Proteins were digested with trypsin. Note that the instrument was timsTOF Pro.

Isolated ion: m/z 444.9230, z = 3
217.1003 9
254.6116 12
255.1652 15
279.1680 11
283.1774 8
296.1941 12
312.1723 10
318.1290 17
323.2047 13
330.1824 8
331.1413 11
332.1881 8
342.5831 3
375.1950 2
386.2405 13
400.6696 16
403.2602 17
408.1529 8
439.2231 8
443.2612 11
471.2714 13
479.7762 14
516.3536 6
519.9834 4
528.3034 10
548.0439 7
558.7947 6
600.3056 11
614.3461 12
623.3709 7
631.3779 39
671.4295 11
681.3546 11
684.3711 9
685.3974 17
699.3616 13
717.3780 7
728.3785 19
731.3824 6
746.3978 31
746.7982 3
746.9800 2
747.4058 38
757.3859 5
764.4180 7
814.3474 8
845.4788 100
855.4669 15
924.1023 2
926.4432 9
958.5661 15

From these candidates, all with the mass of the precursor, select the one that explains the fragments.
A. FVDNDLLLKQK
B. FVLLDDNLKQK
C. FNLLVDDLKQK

The answer is FNLLVDDLKQK, option C.

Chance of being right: 0.99
Interpreted peaks: y3-NH3 (386.2405) | y3 (403.2602) | y8-NH3^2 (471.2714) | y8^2 (479.7762) | y4 (516.3536) | y5-NH3 (614.3461) | y5 (631.3779) | b6-H2O (684.3711) | y6 (746.3978) | y7 (845.4788) | y8 (958.5661)